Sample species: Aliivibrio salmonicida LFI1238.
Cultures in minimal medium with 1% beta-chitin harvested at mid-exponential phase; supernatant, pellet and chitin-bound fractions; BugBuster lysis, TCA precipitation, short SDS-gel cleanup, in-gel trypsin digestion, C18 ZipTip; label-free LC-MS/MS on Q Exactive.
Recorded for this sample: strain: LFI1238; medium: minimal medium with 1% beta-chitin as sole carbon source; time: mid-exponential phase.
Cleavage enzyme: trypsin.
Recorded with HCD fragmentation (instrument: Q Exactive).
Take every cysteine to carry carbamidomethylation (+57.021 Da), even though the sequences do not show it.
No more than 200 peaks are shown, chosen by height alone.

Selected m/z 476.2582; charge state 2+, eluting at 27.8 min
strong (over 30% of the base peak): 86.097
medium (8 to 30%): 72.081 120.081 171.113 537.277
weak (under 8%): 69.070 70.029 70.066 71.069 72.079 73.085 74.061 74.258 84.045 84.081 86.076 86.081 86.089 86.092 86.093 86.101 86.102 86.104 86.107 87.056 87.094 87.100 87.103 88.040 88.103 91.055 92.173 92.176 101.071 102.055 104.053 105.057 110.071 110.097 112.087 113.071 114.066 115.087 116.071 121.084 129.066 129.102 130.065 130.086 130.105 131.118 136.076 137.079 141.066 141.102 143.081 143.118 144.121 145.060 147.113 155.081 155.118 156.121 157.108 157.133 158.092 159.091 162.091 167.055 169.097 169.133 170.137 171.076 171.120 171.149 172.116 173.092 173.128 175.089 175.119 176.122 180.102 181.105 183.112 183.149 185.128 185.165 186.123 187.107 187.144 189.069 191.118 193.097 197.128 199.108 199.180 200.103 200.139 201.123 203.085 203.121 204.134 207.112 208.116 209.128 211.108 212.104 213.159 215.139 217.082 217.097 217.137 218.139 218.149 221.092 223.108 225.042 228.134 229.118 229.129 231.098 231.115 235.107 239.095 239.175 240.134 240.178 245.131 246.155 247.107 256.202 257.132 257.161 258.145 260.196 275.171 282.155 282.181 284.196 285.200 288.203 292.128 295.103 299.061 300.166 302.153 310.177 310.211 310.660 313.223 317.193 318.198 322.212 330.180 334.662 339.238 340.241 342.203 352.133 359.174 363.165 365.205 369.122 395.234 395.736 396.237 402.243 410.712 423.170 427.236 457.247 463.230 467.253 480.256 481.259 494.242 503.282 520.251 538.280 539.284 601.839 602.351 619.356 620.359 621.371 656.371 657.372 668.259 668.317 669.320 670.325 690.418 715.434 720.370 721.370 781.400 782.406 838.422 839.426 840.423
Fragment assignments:
mz,ion
86.097,L/I immonium
104.053,M immonium
105.057,M immonium M+1
112.087,R-NH3 immonium
115.087,int(AA-CO)
136.076,Y immonium
137.079,Y immonium M+1
143.081,int(AA)
143.118,a2
144.121,a2 M+1
157.108,y1-H2O
158.092,y1-NH3
171.113,b2
172.116,b2 M+1
175.119,y1
176.122,y1 M+1
189.069,int(MG)
193.097,int(GY-CO)
207.112,int(YA-CO)
208.116,int(YA-CO) M+1
217.137,int(LM-CO)
218.139,int(LM-CO) M+1
221.092,int(GY)
229.129,y2-NH3
235.107,int(YA)
245.131,int(LM)
246.155,y2
256.202,a3
284.196,b3
285.200,b3 M+1
292.128,int(GYA)
300.166,y3-NH3
302.153,int(GLM)
317.193,y3
318.198,y3 M+1
334.662,y6^2
352.133,int(MGY)
359.174,int(GLMG)
363.165,int(GYAA)
423.170,int(MGYA)
463.230,y4-NH3
467.253,parent-H2O^2
480.256,y4
481.259,y4 M+1
520.251,y5-NH3
537.277,y5
538.280,y5 M+1
539.284,y5 M+2
668.317,y6
669.320,y6 M+1
670.325,y6 M+2
781.400,y7
782.406,y7 M+1
838.422,y8
839.426,y8 M+1
840.423,y8 M+2
Top candidate: IGLMGYAAR 99%
Monoisotopic mass: 950.5008 Da | Error: +1.1 ppm | Share of listed intensity explained: 67% | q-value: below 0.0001 | Protein: Aminotransferase class-V (VSAL_I0445, B6ELR7) | Organism: Aliivibrio salmonicida | Neutral mass: 950.502 Da